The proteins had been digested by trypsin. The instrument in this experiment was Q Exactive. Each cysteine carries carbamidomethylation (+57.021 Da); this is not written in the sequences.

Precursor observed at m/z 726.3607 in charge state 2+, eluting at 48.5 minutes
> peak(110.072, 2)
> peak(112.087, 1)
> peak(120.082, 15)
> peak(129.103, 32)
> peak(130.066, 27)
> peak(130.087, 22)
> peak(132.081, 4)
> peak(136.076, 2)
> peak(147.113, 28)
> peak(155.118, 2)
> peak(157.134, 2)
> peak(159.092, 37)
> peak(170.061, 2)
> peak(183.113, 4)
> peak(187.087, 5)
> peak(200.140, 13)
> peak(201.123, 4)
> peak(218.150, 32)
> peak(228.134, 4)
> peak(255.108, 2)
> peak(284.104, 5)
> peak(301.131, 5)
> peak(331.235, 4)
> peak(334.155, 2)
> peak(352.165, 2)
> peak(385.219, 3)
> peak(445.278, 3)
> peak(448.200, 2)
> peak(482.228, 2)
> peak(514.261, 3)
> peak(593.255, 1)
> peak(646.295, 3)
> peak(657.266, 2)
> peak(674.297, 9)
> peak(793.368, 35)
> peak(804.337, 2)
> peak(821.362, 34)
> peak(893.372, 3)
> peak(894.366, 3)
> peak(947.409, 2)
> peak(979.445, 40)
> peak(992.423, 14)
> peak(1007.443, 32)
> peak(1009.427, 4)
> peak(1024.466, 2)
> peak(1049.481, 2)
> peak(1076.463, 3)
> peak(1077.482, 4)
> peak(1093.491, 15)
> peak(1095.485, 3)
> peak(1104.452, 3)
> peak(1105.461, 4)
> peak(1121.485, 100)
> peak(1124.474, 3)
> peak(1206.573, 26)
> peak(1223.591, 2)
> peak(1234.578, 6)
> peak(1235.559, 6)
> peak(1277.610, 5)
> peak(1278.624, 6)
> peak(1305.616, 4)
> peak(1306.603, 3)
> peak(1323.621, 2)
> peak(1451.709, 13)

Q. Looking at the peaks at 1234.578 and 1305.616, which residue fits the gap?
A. Between the peaks lies a gap of 71.038, matching alanine (A), for which the residue mass is 71.037.

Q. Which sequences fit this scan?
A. LDRECFWNIAK
Assignment confidence: confident, 99%

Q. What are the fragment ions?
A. 112.09 [imm(R-NH3)] | 120.08 [imm(F)] | 129.10 [y1-H2O] | 130.09 [y1-NH3] | 147.11 [y1] | 159.09 [imm(W)] | 200.14 [y2-H2O] | 201.12 [a2] | 218.15 [y2] | 228.13 [NI internal] | 301.13 [WN internal] | 331.24 [y3] | 334.16 [FW internal] | 385.22 [b3] | 445.28 [y4] | 448.20 [FWN internal] | 514.26 [b4] | 593.26 [RECF internal] | 646.30 [a5] | 657.27 [b5-NH3] | 674.30 [b5] | 793.37 [a6] | 804.34 [b6-NH3] | 821.36 [b6] | 979.45 [a7] | 1007.44 [b7] | 1049.48 [y8-H2O] | 1093.49 [a8] | 1104.45 [b8-NH3] | 1105.46 [b8-NH3 13C] | 1121.49 [b8] | 1206.57 [y9-NH3] | 1223.59 [y9] | 1234.58 [b9] | 1277.61 [a10] | 1278.62 [a10 13C] | 1305.62 [b10] | 1451.71 [p]

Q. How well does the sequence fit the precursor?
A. The m/z calculates to 726.3586, so the error is +2.8 ppm.

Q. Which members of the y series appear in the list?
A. y1, y2, y3, y4 and y9.